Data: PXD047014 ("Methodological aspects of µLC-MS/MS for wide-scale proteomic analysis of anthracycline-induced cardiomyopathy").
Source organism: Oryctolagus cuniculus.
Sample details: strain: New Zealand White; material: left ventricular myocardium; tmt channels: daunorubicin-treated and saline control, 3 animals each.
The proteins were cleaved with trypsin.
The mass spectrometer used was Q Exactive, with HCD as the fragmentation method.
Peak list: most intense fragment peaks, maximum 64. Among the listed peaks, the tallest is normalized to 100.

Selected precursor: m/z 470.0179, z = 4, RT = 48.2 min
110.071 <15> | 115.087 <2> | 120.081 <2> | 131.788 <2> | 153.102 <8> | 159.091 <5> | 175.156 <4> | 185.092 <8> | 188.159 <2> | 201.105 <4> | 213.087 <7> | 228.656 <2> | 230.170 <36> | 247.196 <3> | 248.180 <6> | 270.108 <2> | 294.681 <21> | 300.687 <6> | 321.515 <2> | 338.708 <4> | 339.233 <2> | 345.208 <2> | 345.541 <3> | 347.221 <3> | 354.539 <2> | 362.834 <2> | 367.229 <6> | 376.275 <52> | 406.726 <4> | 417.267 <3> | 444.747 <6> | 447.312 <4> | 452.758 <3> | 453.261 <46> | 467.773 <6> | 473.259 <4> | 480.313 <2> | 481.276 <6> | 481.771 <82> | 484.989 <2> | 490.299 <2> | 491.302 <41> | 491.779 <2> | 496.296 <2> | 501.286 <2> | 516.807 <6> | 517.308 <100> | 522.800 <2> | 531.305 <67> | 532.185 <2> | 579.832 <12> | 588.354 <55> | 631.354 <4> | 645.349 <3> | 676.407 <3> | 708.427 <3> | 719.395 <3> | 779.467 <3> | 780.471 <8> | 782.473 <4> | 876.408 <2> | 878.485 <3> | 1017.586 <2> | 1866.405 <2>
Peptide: (+229.16)-HLGRPDGVPMPDK(+229.16)
Estimated probability: 0.99
Measured neutral mass: 1876.042 Da; Residues whose order the peaks leave open: G3-R4, P5-D6
Fragment ions: 110.071 = Imm-H | 185.092 = PD-CO internal | 213.087 = PD internal | 230.170 = intact tag | 270.108 = PDG internal | 294.681 = y3++ | 321.515 = b7+++ | 338.708 = b4-NH3++ | 339.233 = a1 | 347.221 = b4++ | 354.539 = b8+++ | 367.229 = b1 | 376.275 = y1 | 444.747 = b6-NH3++ | 453.261 = b6++ | 473.259 = b7-NH3++ | 480.313 = b2 | 481.771 = b7++ | 491.302 = y2 | 531.305 = b8++ | 579.832 = b9++ | 588.354 = y3 | 645.349 = b10++ | 676.407 = b4-NH3 | 719.395 = y4